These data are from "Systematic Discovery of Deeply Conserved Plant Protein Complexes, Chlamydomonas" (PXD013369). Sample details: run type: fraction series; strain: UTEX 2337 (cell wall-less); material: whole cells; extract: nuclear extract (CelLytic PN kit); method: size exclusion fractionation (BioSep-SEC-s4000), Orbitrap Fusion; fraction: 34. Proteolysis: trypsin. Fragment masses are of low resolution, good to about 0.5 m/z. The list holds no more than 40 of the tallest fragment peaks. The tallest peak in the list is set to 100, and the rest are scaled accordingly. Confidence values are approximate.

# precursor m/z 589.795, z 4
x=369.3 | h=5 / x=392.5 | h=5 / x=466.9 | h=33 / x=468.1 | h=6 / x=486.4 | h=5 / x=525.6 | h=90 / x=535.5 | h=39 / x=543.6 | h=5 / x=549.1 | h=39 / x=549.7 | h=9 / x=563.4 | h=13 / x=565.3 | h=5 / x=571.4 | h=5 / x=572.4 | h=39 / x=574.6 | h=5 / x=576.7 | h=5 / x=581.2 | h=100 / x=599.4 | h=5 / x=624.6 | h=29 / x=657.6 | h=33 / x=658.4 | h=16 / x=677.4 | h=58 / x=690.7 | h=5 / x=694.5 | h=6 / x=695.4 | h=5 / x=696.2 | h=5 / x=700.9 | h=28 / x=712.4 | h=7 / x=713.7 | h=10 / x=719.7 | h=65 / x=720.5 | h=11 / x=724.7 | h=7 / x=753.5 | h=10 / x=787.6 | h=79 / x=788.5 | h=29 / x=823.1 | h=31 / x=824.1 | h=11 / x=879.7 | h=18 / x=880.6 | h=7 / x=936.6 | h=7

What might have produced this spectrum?
VTSVVLIAPSSDTHTFNM[+15.9949]HQR
Match probability: 98%
Alternative assignments: none in contention

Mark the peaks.
y13^2: 787.6
y13^3: 525.6
y14^2: 823.1
y14^3: 549.1
y15^2: 879.7
y16^3: 624.6
y17^3: 657.6
y19^3: 719.7
b5: 486.4
b6: 599.4
b7: 712.4
b4-H2O: 369.3
b7-H2O: 694.5
y19-H2O^3 or y19-NH3^3: 713.7